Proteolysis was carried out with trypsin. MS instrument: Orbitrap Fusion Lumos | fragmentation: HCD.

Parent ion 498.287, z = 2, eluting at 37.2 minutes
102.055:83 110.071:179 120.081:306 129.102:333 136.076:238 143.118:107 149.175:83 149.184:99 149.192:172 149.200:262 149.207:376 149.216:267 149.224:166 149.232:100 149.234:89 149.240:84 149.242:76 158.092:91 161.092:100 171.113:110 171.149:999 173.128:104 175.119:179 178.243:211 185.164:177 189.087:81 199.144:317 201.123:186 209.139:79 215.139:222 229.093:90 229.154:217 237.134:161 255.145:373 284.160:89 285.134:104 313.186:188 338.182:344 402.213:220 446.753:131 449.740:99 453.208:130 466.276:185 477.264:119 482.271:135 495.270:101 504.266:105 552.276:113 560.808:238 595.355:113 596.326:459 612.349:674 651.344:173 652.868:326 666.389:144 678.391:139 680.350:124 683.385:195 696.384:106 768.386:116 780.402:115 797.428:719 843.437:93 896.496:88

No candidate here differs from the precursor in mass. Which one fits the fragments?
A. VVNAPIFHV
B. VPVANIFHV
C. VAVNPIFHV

A, i.e. VVNAPIFHV.

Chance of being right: 0.99
Fragment matches: 255.145 -> y_2+; 402.213 -> y_3+; 612.349 -> y_5+; 683.385 -> y_6+; 797.428 -> y_7+; 896.496 -> y_8+; 199.144 -> b_2+; 313.186 -> b_3+; 237.134 -> y_2-H2O+; 780.402 -> y_7-NH3+; 171.149 -> a_2+; 495.270 -> internal PIFH; 110.071 -> imm. H; 120.081 -> imm. F